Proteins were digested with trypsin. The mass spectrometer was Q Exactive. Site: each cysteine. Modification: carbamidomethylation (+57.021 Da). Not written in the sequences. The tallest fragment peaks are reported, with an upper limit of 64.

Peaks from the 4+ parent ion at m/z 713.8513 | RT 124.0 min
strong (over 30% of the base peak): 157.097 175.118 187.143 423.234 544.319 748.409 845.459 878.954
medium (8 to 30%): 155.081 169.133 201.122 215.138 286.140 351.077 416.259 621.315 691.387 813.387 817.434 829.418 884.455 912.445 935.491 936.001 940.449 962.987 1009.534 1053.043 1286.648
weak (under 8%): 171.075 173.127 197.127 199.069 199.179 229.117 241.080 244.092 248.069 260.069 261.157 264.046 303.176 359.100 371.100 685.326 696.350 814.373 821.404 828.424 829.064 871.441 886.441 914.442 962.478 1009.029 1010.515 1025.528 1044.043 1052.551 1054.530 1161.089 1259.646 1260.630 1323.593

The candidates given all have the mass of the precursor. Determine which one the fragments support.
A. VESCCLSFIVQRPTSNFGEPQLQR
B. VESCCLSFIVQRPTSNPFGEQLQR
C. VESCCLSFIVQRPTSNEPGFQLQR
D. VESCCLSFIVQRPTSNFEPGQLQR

VESCCLSFIVQRPTSNEPGFQLQR (C).

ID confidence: 99%
Fragment ions:
int PG 155.08
y1 175.12
a2 201.12
b2 229.12
int NE 244.09
int SC 248.07
int FI 261.16
int PTS 286.14
y2 303.18
y3 416.26
y7^2 423.23
y4 544.32
y5 691.39
y6 748.41
y7-NH3 828.42
y14^2 829.42
y7 845.46
y15^2 878.95
y16^2 935.49
y16^2 isotope 936.00
y17^2 1009.03
y17^2 isotope 1009.53
y18-NH3^2 1044.04
y18^2 1052.55
b11 1323.59